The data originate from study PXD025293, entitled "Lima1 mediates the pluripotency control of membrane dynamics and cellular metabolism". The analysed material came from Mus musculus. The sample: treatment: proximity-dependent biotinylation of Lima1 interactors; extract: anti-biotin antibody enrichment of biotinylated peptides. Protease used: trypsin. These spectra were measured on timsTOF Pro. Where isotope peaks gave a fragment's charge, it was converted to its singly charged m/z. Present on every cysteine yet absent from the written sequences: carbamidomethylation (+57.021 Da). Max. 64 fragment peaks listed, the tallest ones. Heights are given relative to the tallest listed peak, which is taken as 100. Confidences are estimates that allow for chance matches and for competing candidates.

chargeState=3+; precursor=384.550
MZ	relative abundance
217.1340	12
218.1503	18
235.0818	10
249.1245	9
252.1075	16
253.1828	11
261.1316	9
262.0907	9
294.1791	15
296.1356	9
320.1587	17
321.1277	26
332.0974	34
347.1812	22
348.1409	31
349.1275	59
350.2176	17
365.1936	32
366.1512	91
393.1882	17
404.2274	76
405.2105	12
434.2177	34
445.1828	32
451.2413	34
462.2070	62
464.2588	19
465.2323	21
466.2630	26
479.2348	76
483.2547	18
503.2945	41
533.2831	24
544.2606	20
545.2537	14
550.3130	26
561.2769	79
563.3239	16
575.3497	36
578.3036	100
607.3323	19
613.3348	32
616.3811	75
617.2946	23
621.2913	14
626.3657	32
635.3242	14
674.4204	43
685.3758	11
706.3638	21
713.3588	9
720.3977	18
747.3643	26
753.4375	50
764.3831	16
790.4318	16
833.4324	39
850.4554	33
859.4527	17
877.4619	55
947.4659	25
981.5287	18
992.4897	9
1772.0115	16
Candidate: GLNNHLVWAK 99%
PTMs: none; Molecular formula: C53H82N16O13; Backbone bonds with an ion: 6 of 9; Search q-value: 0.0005; From protein: Bifunctional phosphoribosylaminoimidazole carboxylase/phosphoribosylaminoimidazole succinocarboxamide synthetase (Paics, Q9DCL9); Residues: 392-401; Protein's organism: Mus musculus; Peptide ends: one end was not made by the enzyme
Marked peaks: y2 at 218.1503, y3 at 404.2274, y4 at 503.2945, y5 at 616.3811, y6 at 753.4375, y7-NH3 at 850.4554, y8 at 981.5287